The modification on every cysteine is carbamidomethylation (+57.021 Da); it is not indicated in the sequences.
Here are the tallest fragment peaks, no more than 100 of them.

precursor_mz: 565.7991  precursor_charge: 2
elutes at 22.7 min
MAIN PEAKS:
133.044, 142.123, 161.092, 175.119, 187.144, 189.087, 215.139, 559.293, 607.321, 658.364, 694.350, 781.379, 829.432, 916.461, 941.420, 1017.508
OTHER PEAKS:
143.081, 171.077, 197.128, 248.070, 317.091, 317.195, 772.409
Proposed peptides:
* ITSGNVNQAAR	0.99
Molecular formula: C45H79N17O17 | Calculated mass: 1129.5840 Da | Cleavages seen: 8 of 10 | Source protein: Vesicle transport v-SNARE N-terminal domain-containing protein (LOC101266321, A0A3Q7FT74) | Order not fixed by the main ion series: N7-Q8
Matched peaks: 175.119 (y_1+ +R), 317.195 (y_3+ +AA), 559.293 (y_5+ +NQ), 658.364 (y_6+ +V), 772.409 (y_7+ +N), 829.432 (y_8+ +G), 916.461 (y_9+ +S), 1017.508 (y_10+ +T), 215.139 (b_2+ +IT), 197.128 (b_2-H2O+), 187.144 (a_2+), 143.081 (int(AA)), 161.092 (int(TS-CO)), 171.077 (int(TS-H2O)), 189.087 (int(TS))

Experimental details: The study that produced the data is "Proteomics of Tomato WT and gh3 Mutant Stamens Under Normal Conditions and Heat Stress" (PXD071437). Sample species: Solanum lycopersicum. Recorded for this sample: strain: Micro-Tom; material: stamens from 10 mm floral buds. Cleavage enzyme: trypsin. Instrument = Q Exactive.